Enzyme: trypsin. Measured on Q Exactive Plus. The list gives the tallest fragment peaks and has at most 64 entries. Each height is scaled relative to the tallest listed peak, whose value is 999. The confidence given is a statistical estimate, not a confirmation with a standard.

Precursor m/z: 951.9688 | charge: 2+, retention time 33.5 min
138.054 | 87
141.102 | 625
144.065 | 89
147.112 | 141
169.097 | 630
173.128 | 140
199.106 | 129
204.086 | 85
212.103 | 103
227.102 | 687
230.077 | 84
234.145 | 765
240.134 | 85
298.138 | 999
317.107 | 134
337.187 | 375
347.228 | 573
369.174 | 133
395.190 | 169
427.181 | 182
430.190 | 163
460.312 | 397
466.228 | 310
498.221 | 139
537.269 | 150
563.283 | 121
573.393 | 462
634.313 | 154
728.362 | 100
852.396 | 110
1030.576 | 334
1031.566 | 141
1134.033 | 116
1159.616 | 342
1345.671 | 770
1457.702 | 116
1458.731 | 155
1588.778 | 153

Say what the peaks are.
y1	147.112
y2	234.145
y3	347.228
y4	460.312
y5	573.393
y9	1030.576
y10	1159.616
y12	1345.671
y14	1588.778
b4	430.190
y13-H2O++	728.362
b3-NH3	298.138
a2	173.128
ND internal	230.077
SND internal	317.107

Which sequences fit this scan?
ISNDQGEEDNEVLLLSK
Confidence in the match: 99%
Close rivals: none found

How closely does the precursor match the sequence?
Referenced to the computed m/z of 951.9682, the error is +0.6 ppm.

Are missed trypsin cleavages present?
Missed sites: 0.

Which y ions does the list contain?
y1, y2, y3, y4, y5, y9, y10, y12 and y14.

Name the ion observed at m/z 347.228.
m/z 347.228: y3, the last 3 residues (LSK), charge 1+.